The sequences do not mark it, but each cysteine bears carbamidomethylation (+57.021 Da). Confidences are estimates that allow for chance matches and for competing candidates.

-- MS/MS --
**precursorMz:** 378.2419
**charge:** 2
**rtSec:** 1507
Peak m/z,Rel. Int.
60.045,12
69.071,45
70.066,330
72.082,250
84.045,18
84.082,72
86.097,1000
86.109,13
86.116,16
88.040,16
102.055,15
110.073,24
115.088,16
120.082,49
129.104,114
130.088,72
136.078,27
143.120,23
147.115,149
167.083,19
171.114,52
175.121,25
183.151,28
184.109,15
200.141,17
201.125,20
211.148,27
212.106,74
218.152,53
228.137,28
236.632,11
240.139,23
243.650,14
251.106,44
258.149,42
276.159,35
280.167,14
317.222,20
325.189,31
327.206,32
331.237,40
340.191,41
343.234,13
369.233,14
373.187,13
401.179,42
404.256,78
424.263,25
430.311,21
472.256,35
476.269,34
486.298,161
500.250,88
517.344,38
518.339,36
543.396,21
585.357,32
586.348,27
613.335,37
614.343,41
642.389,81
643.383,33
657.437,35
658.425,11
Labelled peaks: 70.066 = imm. P, 72.082 = imm. V, 84.045 = imm. E-H2O, 84.082 = imm. K-NH3, 86.097 = imm. L/I, 102.055 = imm. E, 129.104 = y1-H2O, 130.088 = y1-NH3, 143.120 = a2, 147.115 = y1, 171.114 = b2, 183.151 = internal PL-CO, 211.148 = internal PL, 243.650 = y4++, 258.149 = y2-H2O, 276.159 = y2, 340.191 = internal PLE, 369.233 = p-H2O++, 486.298 = y4, 585.357 = y5, 642.389 = y6
Possible sequences: {"IGVPLEK": "95%"}
Modifications: none | Chemical formula: C35H62N8O10 | Calculated mass: 754.4589 Da | Backbone bonds with an ion: 5 of 6 | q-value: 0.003 | Protein: Tyrosine--tRNA ligase, cytoplasmic (YARS1, P54577) | Species: Homo sapiens | Order taken from the database: P4-L5

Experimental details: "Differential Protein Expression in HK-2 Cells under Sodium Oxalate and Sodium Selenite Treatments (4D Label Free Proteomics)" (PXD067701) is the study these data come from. This one is from Homo sapiens. Proteolysis was carried out with trypsin. Tandem mass spectra were obtained on Q Exactive by means of HCD fragmentation.